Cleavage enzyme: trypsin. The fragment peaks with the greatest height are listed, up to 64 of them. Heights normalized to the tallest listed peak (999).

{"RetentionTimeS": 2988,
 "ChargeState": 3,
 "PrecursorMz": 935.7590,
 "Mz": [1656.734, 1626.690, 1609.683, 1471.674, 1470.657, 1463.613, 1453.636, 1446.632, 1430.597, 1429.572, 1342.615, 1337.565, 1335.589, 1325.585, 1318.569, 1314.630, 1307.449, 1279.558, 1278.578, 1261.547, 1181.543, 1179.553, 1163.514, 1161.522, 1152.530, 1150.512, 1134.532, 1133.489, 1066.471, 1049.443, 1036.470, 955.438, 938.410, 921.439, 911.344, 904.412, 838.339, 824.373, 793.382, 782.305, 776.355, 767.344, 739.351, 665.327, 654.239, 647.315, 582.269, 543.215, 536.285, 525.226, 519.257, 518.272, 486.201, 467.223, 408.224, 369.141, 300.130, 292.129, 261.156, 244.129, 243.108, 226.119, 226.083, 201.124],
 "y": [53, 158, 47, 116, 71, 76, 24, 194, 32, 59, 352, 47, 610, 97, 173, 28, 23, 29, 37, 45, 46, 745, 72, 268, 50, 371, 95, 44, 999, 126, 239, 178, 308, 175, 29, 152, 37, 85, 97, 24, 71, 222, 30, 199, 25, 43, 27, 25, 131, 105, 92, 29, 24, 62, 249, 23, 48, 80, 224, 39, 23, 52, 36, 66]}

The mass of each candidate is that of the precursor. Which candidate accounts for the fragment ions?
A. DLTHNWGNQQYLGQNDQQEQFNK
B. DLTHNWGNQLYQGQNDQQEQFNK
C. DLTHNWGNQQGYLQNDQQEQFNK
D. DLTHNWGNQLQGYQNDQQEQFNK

The answer is B.

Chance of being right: 99%
Explained peaks: 201.124 [a2], 243.108 [internal NQ], 244.129 [y2-NH3], 261.156 [y2], 292.129 [internal YQ], 300.130 [internal GNQ], 408.224 [y3], 467.223 [b4], 518.272 [y4-H2O], 519.257 [y4-NH3], 525.226 [b9-NH3^2], 536.285 [y4], 647.315 [y5-H2O], 665.327 [y5], 739.351 [a6], 767.344 [b6], 776.355 [y6-NH3], 793.382 [y6], 824.373 [b7], 904.412 [y7-NH3], 921.439 [y7], 938.410 [b8], 1036.470 [y8], 1049.443 [b9-NH3], 1066.471 [b9], 1133.489 [y9-NH3], 1150.512 [y9], 1179.553 [b10], 1261.547 [y10-NH3], 1278.578 [y10], 1314.630 [a11], 1318.569 [y11-NH3], 1325.585 [b11-NH3], 1335.589 [y11], 1342.615 [b11], 1446.632 [y12-NH3], 1453.636 [b12-NH3], 1470.657 [b12], 1609.683 [y13-NH3]